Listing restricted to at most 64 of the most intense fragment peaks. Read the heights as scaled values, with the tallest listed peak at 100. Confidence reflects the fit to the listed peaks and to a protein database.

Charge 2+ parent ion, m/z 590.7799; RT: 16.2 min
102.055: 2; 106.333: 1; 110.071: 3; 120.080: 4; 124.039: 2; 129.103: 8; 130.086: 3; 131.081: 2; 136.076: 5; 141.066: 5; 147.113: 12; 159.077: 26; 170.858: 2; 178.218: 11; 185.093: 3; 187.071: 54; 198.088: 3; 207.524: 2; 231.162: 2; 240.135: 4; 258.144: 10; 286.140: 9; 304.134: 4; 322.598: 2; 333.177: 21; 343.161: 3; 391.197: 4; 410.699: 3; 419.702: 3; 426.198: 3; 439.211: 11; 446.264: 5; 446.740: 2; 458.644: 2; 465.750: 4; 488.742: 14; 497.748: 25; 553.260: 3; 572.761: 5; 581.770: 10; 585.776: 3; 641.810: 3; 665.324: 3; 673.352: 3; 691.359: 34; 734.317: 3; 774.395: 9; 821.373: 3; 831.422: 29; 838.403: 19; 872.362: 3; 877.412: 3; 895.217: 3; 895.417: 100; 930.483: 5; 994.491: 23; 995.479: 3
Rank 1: GEVGM[Oxidation]TGSIGEK
Estimated confidence: confident, 99%
Modifications: oxidation on M5; Molecular formula: C47H81N13O20S; Monoisotopic mass: 1179.5442 Da; Mass error: +0.9 ppm; Bonds covered: 7 of 11; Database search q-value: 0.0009; Measured neutral mass: 1179.545 Da; Termini: one end was not made by the enzyme; Stretches of unproven order: G1-E2, T6-S8, G10-E11
Annotation: 147.11 [y1] | 333.18 [y3] | 446.26 [y4] | 691.36 [y7] | 838.40 [y8] | 419.70 [y8²⁺] | 895.42 [y9] | 994.49 [y10] | 497.75 [y10²⁺] | 187.07 [b2] | 286.14 [b3] | 343.16 [b4] | 129.10 [y1-H2O] | 130.09 [y1-NH3] | 673.35 [y7-H2O] | 774.40 [y8-CH4SO] | 821.37 [y8-NH3] | 410.70 [y8-H2O²⁺] | 831.42 [y9-CH4SO] | 877.41 [y9-H2O] | 439.21 [y9-H2O²⁺] | 930.48 [y10-CH4SO] | 465.75 [y10-CH4SO²⁺] | 488.74 [y10-H2O²⁺] | 553.26 [y11-H2O²⁺] | 426.20 [b5-CH4SO] | 159.08 [a2] | 258.14 [a3] | 581.77 [parent-H2O²⁺] | 304.13 [int(VGM[Oxidation])] | 102.06 [immonium E] | 995.48 [y10+i]

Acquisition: The sample: run type: standard; material: synthetic tryptic peptide pool. Fragmentation by HCD; spectra measured on Orbitrap Fusion ETD. Source: synthetic peptides.